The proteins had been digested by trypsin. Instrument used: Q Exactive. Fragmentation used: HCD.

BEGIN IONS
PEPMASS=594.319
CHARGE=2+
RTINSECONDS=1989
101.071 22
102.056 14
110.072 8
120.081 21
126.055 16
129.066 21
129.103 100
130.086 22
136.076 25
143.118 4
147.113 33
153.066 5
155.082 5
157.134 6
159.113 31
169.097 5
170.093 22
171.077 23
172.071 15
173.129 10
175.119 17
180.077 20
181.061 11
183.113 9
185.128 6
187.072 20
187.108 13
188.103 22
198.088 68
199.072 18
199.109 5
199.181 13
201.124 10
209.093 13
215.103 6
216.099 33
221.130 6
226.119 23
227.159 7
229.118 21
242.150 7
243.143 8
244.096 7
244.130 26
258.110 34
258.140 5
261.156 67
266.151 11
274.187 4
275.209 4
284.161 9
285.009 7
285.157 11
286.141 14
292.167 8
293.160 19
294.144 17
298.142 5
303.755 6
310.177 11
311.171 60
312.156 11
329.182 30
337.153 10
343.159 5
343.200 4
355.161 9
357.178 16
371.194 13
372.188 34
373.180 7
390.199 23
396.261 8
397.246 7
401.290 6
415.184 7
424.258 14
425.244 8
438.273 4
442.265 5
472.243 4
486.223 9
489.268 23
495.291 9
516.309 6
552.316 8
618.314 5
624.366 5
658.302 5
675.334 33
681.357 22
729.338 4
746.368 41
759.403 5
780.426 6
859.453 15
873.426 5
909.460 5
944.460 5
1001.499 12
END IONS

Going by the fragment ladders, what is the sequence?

The precursor, m/z 594.319 with charge state 2+, has neutral mass 1186.623 Da.

The y-ion series, read from the C-terminus, with a start of 19.018 (water plus a proton):
y1 147.113: +128.095 = K
y2 261.156: +114.043 = N
y3 390.199: +129.043 = E
y4 489.268: +99.069 = V
y5 618.314: +129.046 = E
y6 675.334: +57.020 = G
y7 746.368: +71.034 = A
y8 859.453: +113.085 = L/I
Remaining mass between the last y ion and MH+: 328.18 = residues not identified by this step

Series: b; read from: N-terminus; start: a proton (1.007):
b2 216.099: +215.092 = possibly N + T, or Q + S (order not shown)
b3 329.182: +113.083 = L/I
b4 442.265: +113.083 = L/I

These steps get as far as <215.092>LLAGEVENK, leaving the gaps open. Leu and Ile weigh the same, so both are written L.

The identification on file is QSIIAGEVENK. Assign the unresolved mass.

215.092 = QS (calculated 215.091)
Peptide mass: 1186.619 Da (calculated).

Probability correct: 99%
Ion assignments: 147.113 y1 | 261.156 y2 | 390.199 y3 | 489.268 y4 | 618.314 y5 | 675.334 y6 | 746.368 y7 | 859.453 y8 | 216.099 b2 | 329.182 b3 | 442.265 b4 | 129.103 y1-18 | 130.086 y1-17 | 243.143 y2-18 | 244.130 y2-17 | 372.188 y3-18 | 472.243 y4-17 | 658.302 y6-17 | 729.338 y7-17 | 198.088 b2-18 | 199.072 b2-17 | 311.171 b3-18 | 312.156 b3-17 | 424.258 b4-18 | 425.244 b4-17 | 495.291 b5-18 | 552.316 b6-18 | 681.357 b7-18 | 780.426 b8-18 | 909.460 b9-18 | 101.071 a1 | 188.103 a2 | 129.066 internal-AG | 157.134 internal-IA-28 | 173.129 internal-SI-28 | 183.113 internal-SI-18 | 185.128 internal-IA | 187.072 internal-GE | 201.124 internal-SI | 229.118 internal-EV | 242.150 internal-IAG | 244.096 internal-EN | 258.110 internal-AGE | 286.141 internal-GEV | 343.159 internal-VEN | 357.178 internal-AGEV | 371.194 internal-IAGE | 415.184 internal-GEVE | 102.056 immonium E